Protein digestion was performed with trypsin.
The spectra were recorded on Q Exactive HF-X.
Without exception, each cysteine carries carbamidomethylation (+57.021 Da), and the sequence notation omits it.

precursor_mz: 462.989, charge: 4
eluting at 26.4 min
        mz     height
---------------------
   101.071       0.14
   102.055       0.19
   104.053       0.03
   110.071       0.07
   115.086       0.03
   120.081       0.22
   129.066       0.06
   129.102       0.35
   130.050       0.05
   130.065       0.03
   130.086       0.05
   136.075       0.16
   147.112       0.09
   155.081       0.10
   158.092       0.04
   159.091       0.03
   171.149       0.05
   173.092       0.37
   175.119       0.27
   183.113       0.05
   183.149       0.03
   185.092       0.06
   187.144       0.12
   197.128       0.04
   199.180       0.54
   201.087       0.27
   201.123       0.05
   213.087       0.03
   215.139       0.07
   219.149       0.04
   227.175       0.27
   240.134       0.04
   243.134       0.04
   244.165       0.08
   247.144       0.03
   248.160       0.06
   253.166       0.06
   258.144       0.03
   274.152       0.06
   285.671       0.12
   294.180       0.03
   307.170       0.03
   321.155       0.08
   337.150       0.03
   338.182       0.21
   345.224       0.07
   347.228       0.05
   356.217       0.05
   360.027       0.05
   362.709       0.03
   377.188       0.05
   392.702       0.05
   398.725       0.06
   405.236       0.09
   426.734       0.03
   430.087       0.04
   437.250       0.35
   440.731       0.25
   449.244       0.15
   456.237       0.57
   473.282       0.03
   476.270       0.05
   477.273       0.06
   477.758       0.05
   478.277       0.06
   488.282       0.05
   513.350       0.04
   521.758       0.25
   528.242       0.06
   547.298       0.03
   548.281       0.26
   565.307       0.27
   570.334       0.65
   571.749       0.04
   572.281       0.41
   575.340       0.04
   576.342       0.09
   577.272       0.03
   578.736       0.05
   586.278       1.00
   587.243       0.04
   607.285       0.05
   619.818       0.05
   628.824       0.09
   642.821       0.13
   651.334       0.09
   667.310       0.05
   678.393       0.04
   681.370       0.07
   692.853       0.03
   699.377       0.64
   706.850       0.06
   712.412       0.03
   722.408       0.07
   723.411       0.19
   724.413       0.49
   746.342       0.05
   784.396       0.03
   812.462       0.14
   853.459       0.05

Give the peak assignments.
y1 +R at 175.119, y2 +Y at 338.182, y3 +V at 437.250, y4 +Q at 565.307, y5 +I at 678.393, b7 2+ at 398.725, b8 2+ +D at 456.237, b9 2+ +M at 521.758, b10 2+ +E at 586.278, b11 2+ +I at 642.821, b12 2+ +Q at 706.850, y1-NH3 at 158.092, y2-NH3 at 321.155, y4-H2O at 547.298, y4-NH3 at 548.281, b2-NH3 at 253.166, b10-H2O 2+ at 577.272, imm Q at 101.071, imm E at 102.055, imm M at 104.053, imm Y at 136.075

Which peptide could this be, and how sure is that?
- IRGPTRDDMEIQVYR | 99%

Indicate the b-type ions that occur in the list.
b7, b8, b9, b10, b11 and b12.

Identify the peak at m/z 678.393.
The annotation at m/z 678.393 is y5, which stands for the last 5 residues (IQVYR), charge 1+.

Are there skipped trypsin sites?
No cut occurred after R2 and R6, so the count is 2.